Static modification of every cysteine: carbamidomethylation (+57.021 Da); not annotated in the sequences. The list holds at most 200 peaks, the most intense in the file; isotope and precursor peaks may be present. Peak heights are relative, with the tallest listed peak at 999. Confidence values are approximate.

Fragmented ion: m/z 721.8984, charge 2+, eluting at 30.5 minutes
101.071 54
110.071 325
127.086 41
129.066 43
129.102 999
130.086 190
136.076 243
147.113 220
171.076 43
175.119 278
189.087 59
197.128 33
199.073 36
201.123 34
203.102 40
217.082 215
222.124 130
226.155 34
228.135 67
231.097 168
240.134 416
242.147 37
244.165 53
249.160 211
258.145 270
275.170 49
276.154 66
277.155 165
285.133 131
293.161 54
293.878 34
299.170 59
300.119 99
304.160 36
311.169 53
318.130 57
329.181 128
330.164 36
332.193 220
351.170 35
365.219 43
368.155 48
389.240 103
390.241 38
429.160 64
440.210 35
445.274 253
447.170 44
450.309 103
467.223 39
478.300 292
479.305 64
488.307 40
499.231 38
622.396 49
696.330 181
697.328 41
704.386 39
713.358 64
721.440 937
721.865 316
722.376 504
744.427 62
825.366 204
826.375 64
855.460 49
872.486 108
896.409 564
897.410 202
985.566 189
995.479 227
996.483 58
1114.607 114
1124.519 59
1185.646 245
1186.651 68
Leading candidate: EKAELQQQVLEK
Est. probability: 99%
Molecular formula: C62H107N17O22 | Calculated mass: 1441.7777 Da | Error: +3.2 ppm | Share of listed intensity explained: 31% | Cleavages seen: 9 of 11 | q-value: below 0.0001 | Source protein: MICOS complex subunit MIC60 (DPMN_163049, A0A9D4EQH3) | Location: 217-228
Fragment ions:
- 101.07: Q immonium
- 129.10: y1-H2O
- 130.09: y1-NH3
- 147.11: y1
- 240.13: b2-H2O
- 258.15: b2
- 276.15: y2
- 311.17: b3-H2O
- 329.18: b3
- 389.24: y3
- 390.24: y3 isotope
- 440.21: b4-H2O
- 488.31: y4
- 744.43: y6
- 855.46: y7-NH3
- 872.49: y7
- 985.57: y8
- 1114.61: y9
- 1185.65: y10
- 1186.65: y10 isotope

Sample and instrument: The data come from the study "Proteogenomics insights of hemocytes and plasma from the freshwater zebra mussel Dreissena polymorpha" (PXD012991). The analysed material came from Dreissena polymorpha. Proteins were digested with trypsin. Tandem mass spectra were obtained on Q Exactive.